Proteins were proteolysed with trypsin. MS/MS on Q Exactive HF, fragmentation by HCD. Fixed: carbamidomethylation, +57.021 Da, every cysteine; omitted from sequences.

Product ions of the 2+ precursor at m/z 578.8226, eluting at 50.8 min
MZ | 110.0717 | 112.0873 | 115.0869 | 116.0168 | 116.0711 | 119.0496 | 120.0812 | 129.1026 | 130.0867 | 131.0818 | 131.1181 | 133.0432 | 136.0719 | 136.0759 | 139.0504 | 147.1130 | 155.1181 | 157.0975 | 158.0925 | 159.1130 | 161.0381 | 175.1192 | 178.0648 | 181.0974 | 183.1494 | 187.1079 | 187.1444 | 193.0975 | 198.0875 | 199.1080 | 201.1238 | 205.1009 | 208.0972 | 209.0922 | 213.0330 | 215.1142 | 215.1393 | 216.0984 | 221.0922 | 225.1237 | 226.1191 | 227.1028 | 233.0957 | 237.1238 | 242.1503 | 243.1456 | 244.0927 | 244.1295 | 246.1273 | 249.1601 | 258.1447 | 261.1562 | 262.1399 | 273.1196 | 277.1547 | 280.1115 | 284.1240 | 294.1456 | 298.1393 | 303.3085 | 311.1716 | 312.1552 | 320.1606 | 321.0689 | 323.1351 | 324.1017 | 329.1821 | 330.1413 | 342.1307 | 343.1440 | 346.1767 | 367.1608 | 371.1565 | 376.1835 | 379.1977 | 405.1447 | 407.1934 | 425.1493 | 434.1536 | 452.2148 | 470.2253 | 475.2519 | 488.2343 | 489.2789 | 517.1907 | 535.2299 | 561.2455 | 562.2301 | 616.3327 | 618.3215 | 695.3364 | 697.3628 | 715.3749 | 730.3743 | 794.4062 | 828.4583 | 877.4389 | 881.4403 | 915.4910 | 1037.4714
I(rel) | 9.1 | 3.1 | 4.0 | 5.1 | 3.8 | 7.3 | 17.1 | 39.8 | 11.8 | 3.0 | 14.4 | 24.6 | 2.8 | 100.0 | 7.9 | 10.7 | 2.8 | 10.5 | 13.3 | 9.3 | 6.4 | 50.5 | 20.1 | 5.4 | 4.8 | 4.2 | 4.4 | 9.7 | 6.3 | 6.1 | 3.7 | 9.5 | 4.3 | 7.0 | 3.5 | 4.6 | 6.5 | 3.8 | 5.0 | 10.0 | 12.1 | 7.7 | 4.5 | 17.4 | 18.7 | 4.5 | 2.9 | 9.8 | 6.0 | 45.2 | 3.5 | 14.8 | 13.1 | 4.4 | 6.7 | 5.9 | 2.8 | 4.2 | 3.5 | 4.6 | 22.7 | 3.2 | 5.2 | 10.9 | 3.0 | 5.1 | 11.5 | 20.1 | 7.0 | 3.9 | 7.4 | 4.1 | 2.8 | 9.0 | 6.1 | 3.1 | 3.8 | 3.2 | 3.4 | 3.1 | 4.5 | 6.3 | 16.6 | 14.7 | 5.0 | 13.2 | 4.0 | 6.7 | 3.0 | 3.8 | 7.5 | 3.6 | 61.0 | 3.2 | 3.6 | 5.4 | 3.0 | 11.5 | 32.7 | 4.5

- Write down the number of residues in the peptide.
  Length: 11 residues.

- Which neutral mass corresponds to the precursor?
  By the relation M = (m/z − 1.00728) × 2, M is 1155.631 Da.

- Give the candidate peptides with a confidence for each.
  LQSLPEGSLGR 0.99

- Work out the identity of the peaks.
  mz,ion
112.0873,R-17 immonium
158.0925,y_1-17
175.1192,y_1
215.1142,y_2-17
225.1237,b_2-17
242.1503,b_2
258.1447,internal GSL
284.1240,internal PEG
311.1716,b_3-18
312.1552,b_3-17
329.1821,b_3
371.1565,internal PEGS
489.2789,y_5
618.3215,y_6
697.3628,y_7-18
715.3749,y_7
794.4062,b_8-18
828.4583,y_8
915.4910,y_9
Probable co-eluting peptide: YISVGYVDNK/2 at m/z 579.30, with y_1 147.1130, y_2 261.1562, b_2 277.1547, y_3 376.1835, y_4 475.2519, y_6 695.3364, y_8 881.4403